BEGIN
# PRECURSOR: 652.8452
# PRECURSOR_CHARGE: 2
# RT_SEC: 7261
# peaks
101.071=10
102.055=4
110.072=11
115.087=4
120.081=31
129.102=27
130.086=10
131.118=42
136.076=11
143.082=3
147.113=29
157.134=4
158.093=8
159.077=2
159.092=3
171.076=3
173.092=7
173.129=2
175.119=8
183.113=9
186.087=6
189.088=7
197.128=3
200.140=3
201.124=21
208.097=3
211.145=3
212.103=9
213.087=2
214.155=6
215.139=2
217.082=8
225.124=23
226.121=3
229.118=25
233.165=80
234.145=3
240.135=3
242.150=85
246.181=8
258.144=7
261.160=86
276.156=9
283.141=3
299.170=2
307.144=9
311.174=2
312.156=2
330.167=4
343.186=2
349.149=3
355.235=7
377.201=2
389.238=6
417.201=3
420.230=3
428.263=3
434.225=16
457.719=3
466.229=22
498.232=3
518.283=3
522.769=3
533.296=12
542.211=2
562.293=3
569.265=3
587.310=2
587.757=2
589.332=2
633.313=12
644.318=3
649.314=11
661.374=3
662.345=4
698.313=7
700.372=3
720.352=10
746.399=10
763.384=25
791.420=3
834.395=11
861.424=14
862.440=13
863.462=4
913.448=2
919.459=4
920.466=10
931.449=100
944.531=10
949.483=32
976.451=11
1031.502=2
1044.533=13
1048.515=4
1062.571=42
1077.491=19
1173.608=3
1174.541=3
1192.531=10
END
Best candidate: LQLSVTEVGTEK with an M+1 precursor
Estimated confidence: strong
Runners-up: FLIPNASQAESK, very weak
Mods: none
Chemical formula: C56H98N14O21
Theoretical neutral mass: 1302.7031 Da
Protein: Afadin (AFDN, P55196)
Organism: Homo sapiens
Observed mass: 1303.676 Da (M+1 peak)
Peak annotations under the best match: Q immonium (101.071) | E immonium (102.055) | y1-H2O (129.102) | y1-NH3 (130.086) | y1 (147.113) | a2 (214.155) | b2-NH3 (225.124) | b2 (242.150) | y2-H2O (258.144) | y2 (276.156) | internal VTE-H2O (312.156) | internal VTE (330.167) | b3 (355.235) | y3 (377.201) | y4-NH3 (417.201) | y4 (434.225) | y5 (533.296) | y11-NH3(2+) (587.310) | y6-H2O (644.318) | y6 (662.345) | y7 (763.384) | y8 (862.440) | y9 (949.483) | y10 (1062.571) | y11-NH3 (1173.608)

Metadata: This one is from Homo sapiens. Enzyme: trypsin. Which fragmentation method? HCD.